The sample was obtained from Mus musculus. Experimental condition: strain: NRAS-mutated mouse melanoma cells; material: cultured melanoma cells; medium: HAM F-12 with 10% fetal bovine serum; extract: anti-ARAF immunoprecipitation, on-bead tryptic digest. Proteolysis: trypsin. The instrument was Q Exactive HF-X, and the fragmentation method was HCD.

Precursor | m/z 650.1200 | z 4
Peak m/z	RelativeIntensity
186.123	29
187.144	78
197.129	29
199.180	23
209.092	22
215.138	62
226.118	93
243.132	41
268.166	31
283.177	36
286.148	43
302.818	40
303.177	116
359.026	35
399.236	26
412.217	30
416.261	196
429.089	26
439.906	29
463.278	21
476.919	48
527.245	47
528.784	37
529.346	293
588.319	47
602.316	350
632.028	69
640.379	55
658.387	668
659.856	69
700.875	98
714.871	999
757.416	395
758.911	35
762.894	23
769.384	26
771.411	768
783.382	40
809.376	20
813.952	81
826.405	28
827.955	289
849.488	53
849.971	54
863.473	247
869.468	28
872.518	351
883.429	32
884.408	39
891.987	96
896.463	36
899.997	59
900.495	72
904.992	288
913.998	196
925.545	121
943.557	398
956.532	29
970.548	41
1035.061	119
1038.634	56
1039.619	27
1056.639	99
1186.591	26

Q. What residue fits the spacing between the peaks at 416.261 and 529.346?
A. For a gap of 113.085, the match is leucine or isoleucine (L/I), with residue mass 113.084.

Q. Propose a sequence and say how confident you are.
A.
1. FQREERPLFPQILATIELLQR	secure, 99%

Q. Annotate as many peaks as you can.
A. 187.144 -> internal TI-CO | 197.129 -> internal TI-H2O | 215.138 -> internal TI | 226.118 -> internal PQ | 243.132 -> internal IE | 286.148 -> y2-NH3 | 303.177 -> y2 | 399.236 -> y3-NH3 | 416.261 -> y3 | 463.278 -> y8-H2O++ | 476.919 -> b11+++ | 528.784 -> b8++ | 529.346 -> y4 | 602.316 -> b9++ | 640.379 -> y5-H2O | 658.387 -> y5 | 714.871 -> b11++ | 762.894 -> b12-NH3++ | 771.411 -> b12++ | 827.955 -> b13++ | 863.473 -> b14++ | 872.518 -> y7 | 904.992 -> b15-H2O++ | 913.998 -> b15++ | 925.545 -> y8-H2O | 943.557 -> y8 | 970.548 -> b16++ | 1035.061 -> b17++ | 1038.634 -> y9-H2O | 1039.619 -> y9-NH3 | 1056.639 -> y9 | 1186.591 -> b9-NH3

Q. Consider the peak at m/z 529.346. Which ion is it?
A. Ion y4 is the peak at m/z 529.346: the last 4 residues (LLQR), charge 1+.